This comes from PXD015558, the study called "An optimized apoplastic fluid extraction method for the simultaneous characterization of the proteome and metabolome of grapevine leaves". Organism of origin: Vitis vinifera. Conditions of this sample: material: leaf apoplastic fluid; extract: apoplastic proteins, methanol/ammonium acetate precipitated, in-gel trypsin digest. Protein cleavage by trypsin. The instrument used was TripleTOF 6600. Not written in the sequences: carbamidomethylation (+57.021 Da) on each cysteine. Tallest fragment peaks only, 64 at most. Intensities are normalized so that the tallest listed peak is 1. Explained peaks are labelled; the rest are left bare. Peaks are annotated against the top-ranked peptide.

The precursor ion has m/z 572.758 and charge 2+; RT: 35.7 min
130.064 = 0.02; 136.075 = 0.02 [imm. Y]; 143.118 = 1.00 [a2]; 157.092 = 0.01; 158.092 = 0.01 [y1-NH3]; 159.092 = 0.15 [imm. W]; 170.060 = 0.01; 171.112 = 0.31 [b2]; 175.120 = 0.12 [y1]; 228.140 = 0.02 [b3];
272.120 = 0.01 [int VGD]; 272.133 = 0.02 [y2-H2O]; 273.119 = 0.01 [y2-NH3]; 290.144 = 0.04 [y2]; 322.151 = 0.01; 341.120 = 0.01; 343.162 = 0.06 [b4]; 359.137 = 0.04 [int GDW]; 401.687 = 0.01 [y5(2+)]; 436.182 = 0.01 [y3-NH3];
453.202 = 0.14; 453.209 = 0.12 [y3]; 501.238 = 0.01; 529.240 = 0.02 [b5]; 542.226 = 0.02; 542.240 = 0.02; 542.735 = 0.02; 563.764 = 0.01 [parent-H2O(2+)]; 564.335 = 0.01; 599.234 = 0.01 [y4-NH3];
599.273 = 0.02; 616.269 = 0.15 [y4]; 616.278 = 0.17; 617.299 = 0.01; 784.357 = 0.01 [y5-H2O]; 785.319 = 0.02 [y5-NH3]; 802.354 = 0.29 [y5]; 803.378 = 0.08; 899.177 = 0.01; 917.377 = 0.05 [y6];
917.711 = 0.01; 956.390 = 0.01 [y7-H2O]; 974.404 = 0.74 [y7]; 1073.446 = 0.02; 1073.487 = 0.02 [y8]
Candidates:
- AVGDWYYDR (prob. 99%)
Calculated mass: 1143.4985 Da; Bonds covered: 8 of 8; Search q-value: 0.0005; Neutral mass: 1143.501 Da